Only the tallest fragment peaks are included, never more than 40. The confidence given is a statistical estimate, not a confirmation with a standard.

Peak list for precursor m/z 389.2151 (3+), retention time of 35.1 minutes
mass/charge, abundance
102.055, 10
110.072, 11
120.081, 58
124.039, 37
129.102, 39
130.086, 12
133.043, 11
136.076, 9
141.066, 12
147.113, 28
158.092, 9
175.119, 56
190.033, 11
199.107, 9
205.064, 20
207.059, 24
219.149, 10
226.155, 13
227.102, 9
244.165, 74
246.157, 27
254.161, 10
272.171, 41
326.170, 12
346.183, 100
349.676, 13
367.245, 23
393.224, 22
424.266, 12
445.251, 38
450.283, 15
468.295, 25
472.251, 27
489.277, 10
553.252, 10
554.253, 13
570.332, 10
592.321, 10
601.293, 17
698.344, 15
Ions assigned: 102.055: immonium E, 158.092: y1-NH3, 175.119: y1, 254.161: b2, 272.171: y2, 349.676: y6++, 367.245: b3, 450.283: b4-H2O, 468.295: b4, 472.251: y4, 601.293: y5, 698.344: y6
Putative IDs:
- RPLTPEAEPR: near certain
Mods: none
Formula: C50H84N16O16
Calculated mass: 1164.6251 Da
Precursor mass error: -1.4 ppm
Intensity explained: 29%
Source protein: Steryl-sulfatase (Sts, P50427)
Protein positions: 520-529
Protein's organism: Mus musculus
Observed mass: 1164.623 Da
Residues whose order the peaks leave open: R1-P2, A7-E8

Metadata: The biological source of the sample is Mus musculus. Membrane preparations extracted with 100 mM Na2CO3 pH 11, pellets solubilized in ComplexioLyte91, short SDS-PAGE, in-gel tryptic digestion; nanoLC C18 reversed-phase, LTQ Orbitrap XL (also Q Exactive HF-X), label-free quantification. Conditions of this sample: genotype: wild type; material: skeletal muscle; extract: integral membrane fraction (carbonate-extracted); time: adult. Proteins were subjected to digestion with trypsin.